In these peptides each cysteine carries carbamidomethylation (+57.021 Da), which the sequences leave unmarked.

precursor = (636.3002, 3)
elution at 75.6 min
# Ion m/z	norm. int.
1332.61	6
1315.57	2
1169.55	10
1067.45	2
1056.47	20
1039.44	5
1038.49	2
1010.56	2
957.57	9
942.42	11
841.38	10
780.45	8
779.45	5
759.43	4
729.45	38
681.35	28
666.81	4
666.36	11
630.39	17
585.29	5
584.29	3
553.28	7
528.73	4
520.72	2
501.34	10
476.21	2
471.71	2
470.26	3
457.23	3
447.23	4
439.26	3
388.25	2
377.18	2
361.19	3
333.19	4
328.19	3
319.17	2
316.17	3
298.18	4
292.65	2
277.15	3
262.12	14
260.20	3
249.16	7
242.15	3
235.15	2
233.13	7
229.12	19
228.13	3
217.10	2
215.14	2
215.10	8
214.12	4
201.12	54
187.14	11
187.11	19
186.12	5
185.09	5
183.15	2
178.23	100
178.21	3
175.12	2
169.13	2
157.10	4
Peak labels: 175.12 y1; 319.17 y3; 447.23 y4; 584.29 y5; 292.65 y5²⁺; 681.35 y6; 841.38 y7; 942.42 y8; 471.71 y8²⁺; 1056.47 y9; 528.73 y9²⁺; 1169.55 y10; 585.29 y10²⁺; 1332.61 y11; 666.81 y11²⁺; 215.10 b2; 476.21 b4; 1039.44 y9-NH3; 1315.57 y11-NH3; 187.11 a2; 361.19 int VFN; 377.18 int NVY
Proposed sequence: DVFNVYLNTCPHQGSR (0.99)
Mods: only the fixed ones
Precursor mass error: -0.2 ppm
Share of listed intensity explained: 28%

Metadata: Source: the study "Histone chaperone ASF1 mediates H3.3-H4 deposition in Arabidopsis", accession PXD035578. Species sampled: Arabidopsis thaliana. The sample: strain: Col-0; method: IP-MS, 140 min gradient, Orbitrap. Cleaved with trypsin. Fragmentation mode: HCD.